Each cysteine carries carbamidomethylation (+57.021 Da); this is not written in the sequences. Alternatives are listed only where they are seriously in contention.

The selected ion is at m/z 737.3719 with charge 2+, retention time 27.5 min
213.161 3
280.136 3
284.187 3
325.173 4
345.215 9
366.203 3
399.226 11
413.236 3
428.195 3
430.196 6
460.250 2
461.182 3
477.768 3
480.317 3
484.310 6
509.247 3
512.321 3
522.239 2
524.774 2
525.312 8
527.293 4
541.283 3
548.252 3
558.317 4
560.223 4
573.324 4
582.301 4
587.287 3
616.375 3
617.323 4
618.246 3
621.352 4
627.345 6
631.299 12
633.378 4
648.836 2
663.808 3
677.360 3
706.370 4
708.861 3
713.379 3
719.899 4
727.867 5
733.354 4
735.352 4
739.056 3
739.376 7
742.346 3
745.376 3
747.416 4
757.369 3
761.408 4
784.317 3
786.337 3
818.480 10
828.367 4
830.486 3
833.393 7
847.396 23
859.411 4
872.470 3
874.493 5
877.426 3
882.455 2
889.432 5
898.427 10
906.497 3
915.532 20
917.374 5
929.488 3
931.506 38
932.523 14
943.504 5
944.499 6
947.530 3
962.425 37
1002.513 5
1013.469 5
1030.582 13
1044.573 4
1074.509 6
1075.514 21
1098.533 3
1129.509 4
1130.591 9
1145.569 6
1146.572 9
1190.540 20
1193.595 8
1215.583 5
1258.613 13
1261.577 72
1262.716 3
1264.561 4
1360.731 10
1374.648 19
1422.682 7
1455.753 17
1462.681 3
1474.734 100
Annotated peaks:
213.161: b2
345.215: y3
399.226: b4
573.324: y5
627.345: b6
631.299: y11++
733.354: y6
847.396: y7
962.425: y8
1075.514: y9
1129.509: b10
1190.540: y10
1261.577: y11
1374.648: y12
Plausible peptides:
- VIADLDNCLDPTK, near certain, 99%
Mods: only the fixed ones; Formula: C62H104N16O23S; Theoretical neutral mass: 1472.7181 Da; Mass error: +7.6 ppm; Intensity explained: 31%; Bond coverage: 9 of 12; Precursor neutral mass: 1472.729 Da

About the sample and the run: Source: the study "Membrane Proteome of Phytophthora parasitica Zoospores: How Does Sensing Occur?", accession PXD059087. organism=Phytophthora nicotianae. The sample: material: zoospore flagella membrane fraction; time: zoospore stage; medium: V8 liquid medium, then 2% water agar for 7 days, zoospores released in water; extract: membrane-enriched (Mem-PER), SDS-PAGE gel band in-gel tryptic digest. Digestion of the proteins employed trypsin. The mass spectrometer was timsTOF Pro.